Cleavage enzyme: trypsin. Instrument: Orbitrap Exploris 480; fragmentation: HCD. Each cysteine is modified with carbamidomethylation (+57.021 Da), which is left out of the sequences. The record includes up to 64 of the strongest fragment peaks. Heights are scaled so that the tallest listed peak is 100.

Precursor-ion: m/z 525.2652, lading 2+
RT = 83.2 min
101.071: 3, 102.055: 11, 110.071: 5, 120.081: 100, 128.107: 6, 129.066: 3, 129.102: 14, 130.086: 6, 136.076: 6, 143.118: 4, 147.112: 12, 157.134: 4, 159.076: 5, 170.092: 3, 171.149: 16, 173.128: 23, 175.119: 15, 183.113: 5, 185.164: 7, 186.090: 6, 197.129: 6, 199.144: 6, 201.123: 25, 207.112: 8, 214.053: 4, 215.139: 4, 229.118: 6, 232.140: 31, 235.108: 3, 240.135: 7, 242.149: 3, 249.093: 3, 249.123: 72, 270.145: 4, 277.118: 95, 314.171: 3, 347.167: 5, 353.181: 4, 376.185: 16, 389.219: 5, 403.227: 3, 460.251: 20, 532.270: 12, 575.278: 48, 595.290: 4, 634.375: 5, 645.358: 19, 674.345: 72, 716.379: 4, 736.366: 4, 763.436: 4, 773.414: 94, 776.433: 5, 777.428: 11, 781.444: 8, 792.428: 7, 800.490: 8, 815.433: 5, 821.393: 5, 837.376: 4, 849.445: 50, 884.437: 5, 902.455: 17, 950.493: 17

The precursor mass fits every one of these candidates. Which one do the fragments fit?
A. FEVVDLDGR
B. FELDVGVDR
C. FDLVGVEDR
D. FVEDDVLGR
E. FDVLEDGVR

A = FEVVDLDGR. b and y ions matched: 10 for A, 5 for B, 6 for C, 5 for D and 3 for E.

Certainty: 99%
Ion assignments: 120.08 = Imm-F; 277.12 = b(2); 773.41 = y(7); 674.35 = y(6); 249.12 = a(2); 575.28 = y(5); 232.14 = y(2); 460.25 = y(4); 902.46 = y(8); 376.19 = b(3); 171.15 = int. VV-CO; 175.12 = y(1); 102.06 = Imm-E; 199.14 = int. VV; 229.12 = int. EV; 347.17 = y(3); 314.17 = int. VVD
Further peaks fit a co-eluting peptide: VTGFLEIDR (2+, m/z 525.28): 201.12 = b(2); 403.23 = y(3); 532.27 = y(4); 645.36 = y(5); 792.43 = y(6); 849.45 = y(7); 950.49 = y(8)